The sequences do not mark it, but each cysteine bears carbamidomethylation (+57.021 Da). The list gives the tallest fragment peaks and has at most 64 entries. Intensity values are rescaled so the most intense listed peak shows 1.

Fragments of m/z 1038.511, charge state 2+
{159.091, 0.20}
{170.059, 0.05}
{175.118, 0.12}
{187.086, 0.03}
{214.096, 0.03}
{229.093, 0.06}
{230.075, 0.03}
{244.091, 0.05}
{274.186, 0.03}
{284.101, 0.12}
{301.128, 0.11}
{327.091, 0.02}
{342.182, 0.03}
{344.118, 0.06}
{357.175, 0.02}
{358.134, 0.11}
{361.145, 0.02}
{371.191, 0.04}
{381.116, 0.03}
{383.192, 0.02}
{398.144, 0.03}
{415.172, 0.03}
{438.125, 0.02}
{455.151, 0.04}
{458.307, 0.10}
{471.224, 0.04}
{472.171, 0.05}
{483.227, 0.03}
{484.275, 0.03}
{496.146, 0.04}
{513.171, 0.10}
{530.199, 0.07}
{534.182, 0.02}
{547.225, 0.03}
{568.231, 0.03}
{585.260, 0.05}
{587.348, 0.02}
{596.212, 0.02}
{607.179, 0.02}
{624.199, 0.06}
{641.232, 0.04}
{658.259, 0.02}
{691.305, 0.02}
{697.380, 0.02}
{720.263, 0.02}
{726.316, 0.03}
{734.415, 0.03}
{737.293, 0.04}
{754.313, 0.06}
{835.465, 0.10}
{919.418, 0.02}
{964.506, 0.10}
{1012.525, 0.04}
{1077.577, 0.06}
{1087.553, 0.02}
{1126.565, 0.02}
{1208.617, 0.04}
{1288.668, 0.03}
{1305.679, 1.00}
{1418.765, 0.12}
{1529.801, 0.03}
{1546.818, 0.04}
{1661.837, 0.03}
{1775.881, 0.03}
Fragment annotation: y1 +R 175.118, y2 +V 274.186, y4 +AL 458.307, y5 +E 587.348, y6 +F 734.415, y7 +T 835.465, y8 +E 964.506, y9 +I 1077.577, y10 +M 1208.617, y11 +P 1305.679, y12 +L 1418.765, y13 +Q 1546.818, y14 +D 1661.837, y15 +N 1775.881, b2 +WN 301.128, b3 +N 415.172, b4 +D 530.199, b5 +Q 658.259, y11-NH3 1288.668, y13-NH3 1529.801, b2-NH3 284.101, b3-NH3 398.144, b4-NH3 513.171, b5-NH3 641.232, b6-NH3 754.313, NN internal 229.093, ND internal 230.075, DQ internal 244.091, LPM internal 342.182, NND internal 344.118, DQL internal 357.175, NDQ internal 358.134, PMIE internal 471.224, imm W 159.091
Proposed sequence: WNNDQLPMIETFEALVR
ID confidence: 99%
Intensity explained: 77% | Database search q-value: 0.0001 | Observed mass: 2075.007 Da | Residues whose order the peaks leave open: W1-N2, A14-L15

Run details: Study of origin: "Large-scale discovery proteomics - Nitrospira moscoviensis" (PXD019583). Sampled organism(s): Nitrospira moscoviensis. enzyme=trypsin. Instrument for these spectra: Q Exactive.